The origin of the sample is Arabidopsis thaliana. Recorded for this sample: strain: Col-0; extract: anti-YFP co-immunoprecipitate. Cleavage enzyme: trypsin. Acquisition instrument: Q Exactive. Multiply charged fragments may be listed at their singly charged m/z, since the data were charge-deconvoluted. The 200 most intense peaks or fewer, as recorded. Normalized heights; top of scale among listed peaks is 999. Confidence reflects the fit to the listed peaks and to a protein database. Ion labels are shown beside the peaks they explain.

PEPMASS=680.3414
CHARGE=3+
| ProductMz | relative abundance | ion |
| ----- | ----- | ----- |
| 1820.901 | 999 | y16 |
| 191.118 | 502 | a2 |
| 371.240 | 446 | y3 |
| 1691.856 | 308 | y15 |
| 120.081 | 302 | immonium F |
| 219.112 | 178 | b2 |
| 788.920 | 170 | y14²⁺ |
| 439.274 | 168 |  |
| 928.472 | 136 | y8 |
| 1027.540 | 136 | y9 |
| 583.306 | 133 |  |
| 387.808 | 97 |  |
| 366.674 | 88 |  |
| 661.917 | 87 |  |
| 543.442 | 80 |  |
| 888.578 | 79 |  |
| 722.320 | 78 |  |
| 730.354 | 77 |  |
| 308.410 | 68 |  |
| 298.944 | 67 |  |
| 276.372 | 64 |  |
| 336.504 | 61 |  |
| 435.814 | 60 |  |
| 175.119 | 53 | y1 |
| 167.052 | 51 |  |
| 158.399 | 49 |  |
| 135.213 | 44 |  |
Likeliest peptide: AFEDADIIHVDDIVDPVR, probability 90%
PTMs: none
Formula: C90H139N23O31
Calculated monoisotopic mass: 2038.0007 Da
Matched intensity: 71%
Bonds covered: 7 of 17
From protein: Obg-like ATPase 1 (YchF1, Q9SA73)
Position in protein: 128-145
Protein's organism: Arabidopsis thaliana
Order taken from the database: A1-F2, A5-H9, D11-D15, P16-V17